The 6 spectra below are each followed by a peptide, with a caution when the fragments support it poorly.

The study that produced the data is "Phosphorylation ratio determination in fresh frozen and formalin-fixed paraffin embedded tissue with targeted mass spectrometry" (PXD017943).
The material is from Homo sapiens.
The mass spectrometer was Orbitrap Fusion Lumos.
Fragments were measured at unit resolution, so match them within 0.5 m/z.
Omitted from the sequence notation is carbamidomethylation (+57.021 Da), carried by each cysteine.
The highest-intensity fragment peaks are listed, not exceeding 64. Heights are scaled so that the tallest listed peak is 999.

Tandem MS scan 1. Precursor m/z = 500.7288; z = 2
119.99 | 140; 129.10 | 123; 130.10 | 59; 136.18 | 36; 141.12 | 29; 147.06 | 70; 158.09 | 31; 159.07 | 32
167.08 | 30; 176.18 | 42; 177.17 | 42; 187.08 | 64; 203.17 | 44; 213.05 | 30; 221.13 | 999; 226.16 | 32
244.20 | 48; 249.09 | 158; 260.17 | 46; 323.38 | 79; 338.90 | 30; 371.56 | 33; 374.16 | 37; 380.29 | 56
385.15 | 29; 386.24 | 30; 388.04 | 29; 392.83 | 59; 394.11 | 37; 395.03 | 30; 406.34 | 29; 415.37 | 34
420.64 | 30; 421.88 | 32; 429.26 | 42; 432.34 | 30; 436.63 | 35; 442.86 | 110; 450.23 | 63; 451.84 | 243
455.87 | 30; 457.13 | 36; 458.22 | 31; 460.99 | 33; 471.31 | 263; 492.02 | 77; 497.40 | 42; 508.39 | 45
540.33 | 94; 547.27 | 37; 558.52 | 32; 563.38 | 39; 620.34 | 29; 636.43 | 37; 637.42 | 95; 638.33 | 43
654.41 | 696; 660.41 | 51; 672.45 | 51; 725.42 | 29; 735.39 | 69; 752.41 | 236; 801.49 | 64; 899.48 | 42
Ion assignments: y1 147.06, y2 260.17, y3 374.16, y4 471.31, y6 752.41, y7 899.48, b2 249.09, y1-H2O 129.10, y5-H3PO4 540.33, y5-H2O 620.34, y6-H3PO4 654.41, y7-H3PO4 801.49, a2 221.13, prec-H3PO4^2 451.84, Imm-F 119.99
Best hit: TFNS(ph)PNLK
Match probability: 0.99
Alternative assignments: none

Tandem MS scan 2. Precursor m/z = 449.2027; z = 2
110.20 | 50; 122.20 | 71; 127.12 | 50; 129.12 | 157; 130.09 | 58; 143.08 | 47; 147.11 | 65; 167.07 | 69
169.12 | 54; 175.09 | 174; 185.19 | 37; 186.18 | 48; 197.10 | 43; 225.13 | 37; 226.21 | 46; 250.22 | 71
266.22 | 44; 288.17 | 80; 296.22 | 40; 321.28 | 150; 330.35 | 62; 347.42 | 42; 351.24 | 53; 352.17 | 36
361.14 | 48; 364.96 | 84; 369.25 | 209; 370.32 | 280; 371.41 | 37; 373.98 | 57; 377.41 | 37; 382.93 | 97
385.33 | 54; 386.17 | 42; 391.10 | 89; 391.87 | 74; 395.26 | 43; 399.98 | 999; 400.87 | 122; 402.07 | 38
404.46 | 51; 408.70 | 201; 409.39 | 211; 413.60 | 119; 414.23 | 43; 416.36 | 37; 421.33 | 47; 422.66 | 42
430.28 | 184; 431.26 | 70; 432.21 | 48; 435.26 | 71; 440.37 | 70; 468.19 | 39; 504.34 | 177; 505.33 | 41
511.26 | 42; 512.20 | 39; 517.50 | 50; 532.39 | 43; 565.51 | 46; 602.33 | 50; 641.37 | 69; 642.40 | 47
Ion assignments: y1 175.09, y2 288.17, y3 435.26, y4 602.33, y5^2 370.32, y6^2 413.60, b3 296.22, y4-H3PO4 504.34, y5-H3PO4 641.37, y5-H3PO4^2 321.28, y6-H3PO4^2 or b4-H3PO4 364.96, prec-H3PO4^2 399.98, Imm-H 110.20, y4-H3PO4 isotope 505.33
Best hit: ASHS(ph)FLR
Match probability: 0.99
Alternative assignments: none

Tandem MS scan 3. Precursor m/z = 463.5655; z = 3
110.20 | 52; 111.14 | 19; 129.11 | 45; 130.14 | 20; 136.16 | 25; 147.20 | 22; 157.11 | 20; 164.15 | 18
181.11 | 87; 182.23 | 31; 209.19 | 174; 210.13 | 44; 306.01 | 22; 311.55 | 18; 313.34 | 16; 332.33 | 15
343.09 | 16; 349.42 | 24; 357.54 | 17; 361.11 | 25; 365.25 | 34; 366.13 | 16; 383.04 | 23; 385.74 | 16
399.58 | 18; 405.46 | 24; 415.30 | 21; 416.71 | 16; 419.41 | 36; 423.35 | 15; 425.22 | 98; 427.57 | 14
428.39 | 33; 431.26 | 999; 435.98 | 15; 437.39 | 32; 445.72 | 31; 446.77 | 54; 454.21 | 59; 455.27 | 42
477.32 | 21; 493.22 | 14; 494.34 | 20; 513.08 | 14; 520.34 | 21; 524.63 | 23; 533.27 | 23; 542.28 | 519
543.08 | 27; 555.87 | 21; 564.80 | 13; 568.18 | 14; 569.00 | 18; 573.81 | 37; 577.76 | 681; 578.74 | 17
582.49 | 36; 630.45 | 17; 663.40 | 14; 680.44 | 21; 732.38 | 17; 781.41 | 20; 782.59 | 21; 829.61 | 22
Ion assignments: b2 209.19, b4 365.25, b8^2 419.41, y1-H2O 157.11, y4-H3PO4 454.21, y6-H3PO4^2 349.42, y10-H3PO4^2 542.28, y11-H3PO4^2 577.76, a2 181.11, prec-H3PO4^3 431.26
Best hit: HAGVQTSRPIS(ph)R
Match probability: 0.75
Alternative assignments: HAGVQTS(ph)RPISR - 0.20

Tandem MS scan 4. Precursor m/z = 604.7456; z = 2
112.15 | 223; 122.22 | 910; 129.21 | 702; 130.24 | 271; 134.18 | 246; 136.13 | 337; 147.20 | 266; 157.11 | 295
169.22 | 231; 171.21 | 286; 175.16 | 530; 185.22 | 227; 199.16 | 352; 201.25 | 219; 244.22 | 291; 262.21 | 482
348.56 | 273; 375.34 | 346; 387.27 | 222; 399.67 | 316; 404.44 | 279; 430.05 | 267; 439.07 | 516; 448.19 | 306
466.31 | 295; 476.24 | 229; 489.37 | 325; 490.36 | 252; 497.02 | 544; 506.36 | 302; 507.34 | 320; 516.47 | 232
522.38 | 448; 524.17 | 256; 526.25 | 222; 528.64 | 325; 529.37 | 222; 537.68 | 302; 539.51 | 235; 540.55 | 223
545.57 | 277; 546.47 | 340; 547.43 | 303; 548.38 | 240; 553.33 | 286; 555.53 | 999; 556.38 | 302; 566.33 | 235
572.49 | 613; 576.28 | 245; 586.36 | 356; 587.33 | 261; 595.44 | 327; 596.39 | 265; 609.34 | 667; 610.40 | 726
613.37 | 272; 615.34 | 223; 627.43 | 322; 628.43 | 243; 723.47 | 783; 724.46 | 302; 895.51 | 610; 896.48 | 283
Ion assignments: y1 175.16, y2 262.21, y3 375.34, y4 522.38, y5 609.34, y8^2 497.02, y1-H2O 157.11, y2-H2O 244.22, y7-H3PO4^2 404.44, b2-H2O 199.16, prec-H3PO4^2 555.53
Best hit: ESSS(ph)ESFISR
Match probability: 0.65
Alternative assignments: ESS(ph)SESFISR - 0.25; ES(ph)SSESFISR - 0.10

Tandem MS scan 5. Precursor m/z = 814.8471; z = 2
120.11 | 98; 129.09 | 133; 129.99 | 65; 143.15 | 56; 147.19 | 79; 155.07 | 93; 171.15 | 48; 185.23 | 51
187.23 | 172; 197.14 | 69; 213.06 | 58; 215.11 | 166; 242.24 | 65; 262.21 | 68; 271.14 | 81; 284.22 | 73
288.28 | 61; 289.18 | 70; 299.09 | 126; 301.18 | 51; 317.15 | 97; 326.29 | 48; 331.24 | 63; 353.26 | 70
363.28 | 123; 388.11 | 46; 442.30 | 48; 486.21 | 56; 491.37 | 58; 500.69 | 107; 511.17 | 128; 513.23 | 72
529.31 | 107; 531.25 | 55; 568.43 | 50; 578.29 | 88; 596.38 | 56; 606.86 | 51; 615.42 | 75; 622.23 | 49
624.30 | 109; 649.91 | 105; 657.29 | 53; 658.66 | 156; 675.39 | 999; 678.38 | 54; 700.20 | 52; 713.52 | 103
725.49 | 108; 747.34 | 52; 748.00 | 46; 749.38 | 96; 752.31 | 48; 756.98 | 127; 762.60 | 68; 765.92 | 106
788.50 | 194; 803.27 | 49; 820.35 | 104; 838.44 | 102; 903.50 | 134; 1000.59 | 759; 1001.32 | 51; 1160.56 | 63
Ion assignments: y1 147.19, y2 262.21, y3 363.28, y4 491.37, y5 578.29, y6 675.39, y7 788.50, y8 903.50, y9 1000.59, y9^2 500.69, y10 1160.56, y11^2 624.30, b2 215.11, y1-H2O 129.09, y6-H2O 657.29, y13-H2O^2 749.38, b2-H2O 197.14, b3-H3PO4 284.22, b5-H3PO4 531.25, a2 187.23, prec-H3PO4^2 765.92
Best hit: LTS(ph)SCPDLPSQTDK
Match probability: 0.65
Alternative assignments: LTSS(ph)CPDLPSQTDK - 0.35

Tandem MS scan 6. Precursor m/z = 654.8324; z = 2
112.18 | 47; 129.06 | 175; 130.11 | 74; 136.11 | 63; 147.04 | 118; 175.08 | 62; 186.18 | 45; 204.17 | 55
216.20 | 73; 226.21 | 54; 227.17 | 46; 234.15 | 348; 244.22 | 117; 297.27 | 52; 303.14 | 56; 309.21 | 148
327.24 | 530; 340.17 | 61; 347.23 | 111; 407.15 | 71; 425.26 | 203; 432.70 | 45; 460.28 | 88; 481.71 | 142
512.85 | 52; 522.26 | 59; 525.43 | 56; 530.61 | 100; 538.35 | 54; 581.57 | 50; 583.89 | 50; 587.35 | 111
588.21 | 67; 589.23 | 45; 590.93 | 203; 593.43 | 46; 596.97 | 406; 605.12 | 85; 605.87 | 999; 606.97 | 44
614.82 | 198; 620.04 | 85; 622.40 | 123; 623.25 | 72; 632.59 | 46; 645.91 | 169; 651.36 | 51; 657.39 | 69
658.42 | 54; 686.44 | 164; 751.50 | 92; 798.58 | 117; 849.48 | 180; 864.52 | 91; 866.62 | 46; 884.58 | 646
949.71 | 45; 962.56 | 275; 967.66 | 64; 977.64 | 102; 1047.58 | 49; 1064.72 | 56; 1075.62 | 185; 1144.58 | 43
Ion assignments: y1 147.04, y2 234.15, y3 347.23, y4 460.28, y6 686.44, y8 884.58, b2 244.22, b3 425.26, b4 522.26, b7 849.48, b8 962.56, b9 1075.62, y8-H2O 866.62, y9-H3PO4 967.66, b2-H2O 226.21, b3-H3PO4 327.24, b3-H2O 407.15, b5-H3PO4 525.43, b6-H3PO4 622.40, b7-H3PO4 751.50, b8-H3PO4 864.52, b9-H3PO4 977.64, b10-H3PO4 1064.72, b10-H2O 1144.58, a1 or y1-H2O 129.06, prec-H3PO4^2 605.87, prec-H2O^2 645.91
Best hit: RST(ph)PTPELISK
Match probability: 0.90
Alternative assignments: RS(ph)TPTPELISK - 0.10